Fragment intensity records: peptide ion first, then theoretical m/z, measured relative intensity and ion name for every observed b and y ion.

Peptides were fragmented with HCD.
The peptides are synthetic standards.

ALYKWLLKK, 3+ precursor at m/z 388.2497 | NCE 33
147.113 45 (y1); 185.128 18 (b2); 194.650 2 (y3^2+); 251.192 1 (y4^2+); 275.208 57 (y2); 388.292 45 (y3); 408.279 20 (y6^2+); 476.287 1 (b4)
489.810 23 (y7^2+); 501.376 36 (y4); 546.352 6 (y8^2+); 662.366 6 (b5); 687.455 100 (y5); 815.550 36 (y6); 978.614 6 (y7)

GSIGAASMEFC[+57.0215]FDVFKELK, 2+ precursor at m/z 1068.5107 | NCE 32
147.113 27 (y1); 260.197 38 (y2); 315.166 27 (b4); 389.239 37 (y3); 517.334 48 (y4); 664.403 68 (y5); 763.471 59 (y6); 878.498 39 (y7)
939.942 33 (y16^2+); 1025.567 62 (y8); 1185.597 51 (y9); 1332.666 96 (y10); 1461.708 92 (y11); 1592.749 85 (y12); 1679.781 100 (y13); 1750.818 54 (y14)

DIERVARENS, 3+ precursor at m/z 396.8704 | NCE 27
106.050 5 (y1); 229.118 3 (b2); 257.635 1 (b4^2+); 416.225 6 (y7^2+); 480.746 100 (y8^2+); 505.237 2 (y4); 514.262 1 (b4); 537.289 8 (y9^2+)
542.281 11 (b9^2+); 576.274 3 (y5); 675.342 1 (y6)

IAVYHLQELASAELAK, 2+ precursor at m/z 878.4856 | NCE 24
147.113 21 (y1); 185.128 19 (b2); 218.150 27 (y2); 284.197 28 (b3); 331.234 23 (y3); 447.260 7 (b4); 460.277 8 (y4); 531.314 9 (y5)
584.319 46 (b5); 613.332 5 (b11^2+); 618.346 27 (y6); 648.851 6 (b12^2+); 655.359 89 (y12^2+); 689.383 25 (y7); 697.403 59 (b6); 713.372 38 (b13^2+)
736.891 100 (y13^2+); 769.914 11 (b14^2+); 786.425 68 (y14^2+); 802.467 25 (y8); 805.433 9 (b15^2+); 821.944 21 (y15^2+); 825.462 23 (b7); 931.509 28 (y9)
954.504 24 (b8); 1059.568 70 (y10); 1067.588 24 (b9); 1138.625 27 (b10); 1172.652 73 (y11); 1225.658 7 (b11); 1296.695 3 (b12); 1309.711 43 (y12)
1425.737 34 (b13); 1472.774 17 (y13); 1538.821 15 (b14); 1571.843 3 (y14); 1609.858 14 (b15)

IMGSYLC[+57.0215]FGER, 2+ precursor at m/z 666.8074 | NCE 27
175.119 3 (y1); 245.132 18 (b2); 302.153 6 (b3); 304.162 1 (y2); 361.183 6 (y3); 389.185 3 (b4); 391.187 1 (y6^2+); 472.718 2 (y7^2+)
508.251 7 (y4); 516.234 1 (y8^2+); 544.745 1 (y9^2+); 552.249 3 (b5); 610.265 9 (y10^2+); 665.333 1 (b6); 668.282 24 (y5); 781.366 24 (y6)
944.429 18 (y7); 1031.462 11 (y8); 1088.483 100 (y9); 1219.523 19 (y10)